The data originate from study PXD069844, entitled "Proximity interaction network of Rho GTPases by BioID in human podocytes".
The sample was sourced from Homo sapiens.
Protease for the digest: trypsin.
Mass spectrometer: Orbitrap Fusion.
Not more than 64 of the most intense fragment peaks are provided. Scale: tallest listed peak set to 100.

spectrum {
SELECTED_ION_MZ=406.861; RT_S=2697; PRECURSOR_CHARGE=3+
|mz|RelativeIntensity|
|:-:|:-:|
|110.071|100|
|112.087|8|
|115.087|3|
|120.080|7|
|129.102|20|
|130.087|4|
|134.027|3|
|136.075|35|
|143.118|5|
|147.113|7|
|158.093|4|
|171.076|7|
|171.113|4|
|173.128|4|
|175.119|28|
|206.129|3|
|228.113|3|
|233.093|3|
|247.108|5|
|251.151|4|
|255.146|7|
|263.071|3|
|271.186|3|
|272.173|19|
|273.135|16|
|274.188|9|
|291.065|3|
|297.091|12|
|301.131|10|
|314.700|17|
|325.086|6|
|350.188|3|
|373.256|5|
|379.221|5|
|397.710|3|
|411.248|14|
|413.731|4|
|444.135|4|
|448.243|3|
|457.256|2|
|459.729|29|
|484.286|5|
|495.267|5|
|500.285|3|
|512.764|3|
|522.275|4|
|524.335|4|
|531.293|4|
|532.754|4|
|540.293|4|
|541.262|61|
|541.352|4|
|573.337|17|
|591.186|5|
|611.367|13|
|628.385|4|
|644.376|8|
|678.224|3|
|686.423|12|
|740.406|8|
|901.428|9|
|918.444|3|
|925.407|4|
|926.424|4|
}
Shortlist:
  HYC[Carboxymethyl]ESLRPR, 0.99
Modifications: carboxymethylation on C3
Molecular formula: C51H79N17O16S
Bonds covered: 7 of 8
Protein match: LIM and cysteine-rich domains protein 1 (LMCD1, Q9NZU5)
Protein positions: 299-307
Measured neutral mass: 1217.561 Da
Peak assignments: 175.119 -> y1 +R | 272.173 -> y2 +P | 541.352 -> y4 +LR | 271.186 -> y4(2+) | 628.385 -> y5 +S | 314.700 -> y5(2+) | 379.221 -> y6(2+) +E | 918.444 -> y7 +C[Carboxymethyl] | 459.729 -> y7(2+) | 541.262 -> y8(2+) +Y | 301.131 -> b2 +HY | 591.186 -> b4 +C[Carboxymethyl]E | 678.224 -> b5 +S | 158.093 -> y1-17 | 255.146 -> y2-17 | 411.248 -> y3-17 | 206.129 -> y3-17(2+) | 524.335 -> y4-17 | 611.367 -> y5-17 | 740.406 -> y6-17 | 901.428 -> y7-17 | 532.754 -> y8-17(2+) | 444.135 -> b3-18 | 273.135 -> a2 | 263.071 -> int. C[Carboxymethyl]E-28 | 291.065 -> int. C[Carboxymethyl]E | 297.091 -> int. YC[Carboxymethyl]-28 | 325.086 -> int. YC[Carboxymethyl] | 110.071 -> imm. H | 112.087 -> imm. R-17 | 136.075 -> imm. Y